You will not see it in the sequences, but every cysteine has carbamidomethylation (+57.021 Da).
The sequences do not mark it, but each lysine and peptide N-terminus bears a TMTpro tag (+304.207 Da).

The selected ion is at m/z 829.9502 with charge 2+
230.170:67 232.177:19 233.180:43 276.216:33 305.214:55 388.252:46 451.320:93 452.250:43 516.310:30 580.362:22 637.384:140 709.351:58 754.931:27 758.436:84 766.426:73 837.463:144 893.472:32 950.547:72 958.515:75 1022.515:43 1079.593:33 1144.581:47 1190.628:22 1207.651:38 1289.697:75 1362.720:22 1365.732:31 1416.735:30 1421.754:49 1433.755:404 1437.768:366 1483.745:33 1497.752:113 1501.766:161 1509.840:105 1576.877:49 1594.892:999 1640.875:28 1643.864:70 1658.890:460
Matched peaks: 451.320 y1 | 580.362 y2 | 637.384 y3 | 766.426 y4 | 837.463 y5 | 950.547 y6 | 1079.593 y7 | 1207.651 y8 | 452.250 b1 | 709.351 b3 | 893.472 b5 | 1022.515 b6 | 1190.628 y8-NH3 | 516.310 b2-CH4SO | 758.436 b4-CH4SO | 958.515 b6-CH4SO | 1144.581 b8-CH4SO | 1658.890 p | 305.214 tag ion
Proposed peptide: M(ox)QEIAEGEK (confident)
Modified residues: oxidation on M1; Formula: C58[13C]14H121N13[15N]4O24S; Mass error: +1.0 ppm; Protein: Flotillin (FLOT2, A0A9F2WM40); Protein positions: 285-293; Taxon: Python bivittatus; Order taken from the database: none

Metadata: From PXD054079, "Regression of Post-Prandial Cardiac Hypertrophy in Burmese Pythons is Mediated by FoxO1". The material is from Python bivittatus. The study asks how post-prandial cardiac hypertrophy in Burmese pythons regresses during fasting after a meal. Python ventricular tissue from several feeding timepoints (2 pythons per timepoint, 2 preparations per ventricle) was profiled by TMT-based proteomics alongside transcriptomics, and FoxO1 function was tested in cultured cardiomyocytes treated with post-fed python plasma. Sample details: material: heart ventricle tissue; mixed: pooled feeding timepoints (TMT multiplex). The proteins were cleaved with trypsin. The instrument used was Q Exactive HF-X. Note that fragments of known charge are reported as if singly charged.